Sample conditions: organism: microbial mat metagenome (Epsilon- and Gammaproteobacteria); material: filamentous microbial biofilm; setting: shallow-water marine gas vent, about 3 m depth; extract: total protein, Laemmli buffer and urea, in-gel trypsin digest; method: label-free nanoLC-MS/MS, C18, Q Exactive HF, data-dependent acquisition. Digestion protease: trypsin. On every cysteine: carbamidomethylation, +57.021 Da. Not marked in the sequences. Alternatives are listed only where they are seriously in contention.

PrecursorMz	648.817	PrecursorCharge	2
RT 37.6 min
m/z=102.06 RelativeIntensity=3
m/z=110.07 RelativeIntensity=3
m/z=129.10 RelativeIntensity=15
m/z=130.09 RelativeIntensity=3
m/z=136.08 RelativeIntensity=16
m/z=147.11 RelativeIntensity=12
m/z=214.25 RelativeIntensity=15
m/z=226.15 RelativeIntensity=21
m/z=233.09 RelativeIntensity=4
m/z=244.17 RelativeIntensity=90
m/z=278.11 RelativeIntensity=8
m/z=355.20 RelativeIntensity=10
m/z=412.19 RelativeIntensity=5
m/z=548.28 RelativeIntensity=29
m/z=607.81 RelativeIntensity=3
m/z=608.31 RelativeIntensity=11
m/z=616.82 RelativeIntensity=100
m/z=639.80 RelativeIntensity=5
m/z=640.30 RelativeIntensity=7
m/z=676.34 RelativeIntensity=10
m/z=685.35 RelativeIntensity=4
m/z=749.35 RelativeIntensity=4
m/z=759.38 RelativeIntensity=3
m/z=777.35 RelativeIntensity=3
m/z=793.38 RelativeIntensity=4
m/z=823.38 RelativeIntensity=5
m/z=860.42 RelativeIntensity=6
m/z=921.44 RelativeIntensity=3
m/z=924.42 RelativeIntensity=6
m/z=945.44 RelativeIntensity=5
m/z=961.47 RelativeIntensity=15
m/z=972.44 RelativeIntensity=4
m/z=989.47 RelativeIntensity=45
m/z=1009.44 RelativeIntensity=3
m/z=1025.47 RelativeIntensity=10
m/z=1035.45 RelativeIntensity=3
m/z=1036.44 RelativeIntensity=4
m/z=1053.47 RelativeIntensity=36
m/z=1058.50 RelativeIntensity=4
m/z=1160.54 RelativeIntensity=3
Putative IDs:
1) RLYDQM(ox)TEPK [99%]
Modifications: oxidation on M6
Share of listed intensity explained: 84%
Backbone bonds with an ion: 6 of 9
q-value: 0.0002
Neutral mass: 1295.619 Da
Stretches of unproven order: R1-D4
Fragment matches: E immonium (102.06) | y1-18 (129.10) | y1-17 (130.09) | Y immonium (136.08) | y1 (147.11) | y2-18 (226.15) | y2 (244.17) | y3-18 (355.20) | b6^2+ (412.19) | b4 (548.28) | precursor-64^2+ (616.82) | precursor-18^2+ (639.80) | precursor-17^2+ (640.30) | b5 (676.34) | y6-64 (685.35) | y6 (749.35) | b6-64 (759.38) | b6 (823.38) | b7-64 (860.42) | b7 (924.42) | b8-64 (989.47) | y8-18 (1009.44) | a8 (1025.47) | b8-18 (1035.45) | b8-17 (1036.44) | b8 (1053.47)